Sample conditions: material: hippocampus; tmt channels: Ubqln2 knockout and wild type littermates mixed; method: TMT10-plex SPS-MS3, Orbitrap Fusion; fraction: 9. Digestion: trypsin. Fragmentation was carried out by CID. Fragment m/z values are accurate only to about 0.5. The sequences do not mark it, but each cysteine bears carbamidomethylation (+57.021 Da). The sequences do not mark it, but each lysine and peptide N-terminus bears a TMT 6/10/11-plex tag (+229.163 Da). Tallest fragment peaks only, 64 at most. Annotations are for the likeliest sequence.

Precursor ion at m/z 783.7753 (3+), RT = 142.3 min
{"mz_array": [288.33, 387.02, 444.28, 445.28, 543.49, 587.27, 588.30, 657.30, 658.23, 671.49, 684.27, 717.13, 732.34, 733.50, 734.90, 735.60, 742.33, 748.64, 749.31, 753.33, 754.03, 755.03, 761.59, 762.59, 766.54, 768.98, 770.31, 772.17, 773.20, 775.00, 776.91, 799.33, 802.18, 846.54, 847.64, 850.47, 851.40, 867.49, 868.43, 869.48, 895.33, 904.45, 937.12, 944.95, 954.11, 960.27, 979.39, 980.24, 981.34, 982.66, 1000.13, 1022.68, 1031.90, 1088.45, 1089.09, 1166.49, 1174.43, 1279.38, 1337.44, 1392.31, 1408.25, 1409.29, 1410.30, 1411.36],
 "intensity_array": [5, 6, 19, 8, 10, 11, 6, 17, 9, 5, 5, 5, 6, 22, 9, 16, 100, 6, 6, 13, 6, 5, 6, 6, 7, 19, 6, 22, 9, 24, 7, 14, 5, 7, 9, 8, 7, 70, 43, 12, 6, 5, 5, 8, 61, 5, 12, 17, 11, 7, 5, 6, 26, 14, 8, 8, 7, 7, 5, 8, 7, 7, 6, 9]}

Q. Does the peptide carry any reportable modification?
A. Modifications to report: none.

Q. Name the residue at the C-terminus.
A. That is arginine (R).

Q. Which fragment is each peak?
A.
288.33,y2 +IR
387.02,y3 +V
444.28,y4 +G
543.49,y5 +V
671.49,y6 +Q
799.33,y7 +Q
742.33,y15(2+)
657.30,b4
867.49,b6 +PI
1031.90,b19(2+)
1088.45,b20(2+) +I
850.47,b6-NH3
1022.68,b19-H2O(2+)
658.23,b4 isotope
868.43,b6 isotope

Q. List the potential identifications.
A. QLSVPIPGGSNGDVQQVGVIR
Confidence in the match: almost certain
Alternatives: -

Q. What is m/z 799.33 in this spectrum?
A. The peak at m/z 799.33 belongs to y7, i.e. the last 7 residues (QQVGVIR), charge 1+.

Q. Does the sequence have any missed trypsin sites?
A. It has none.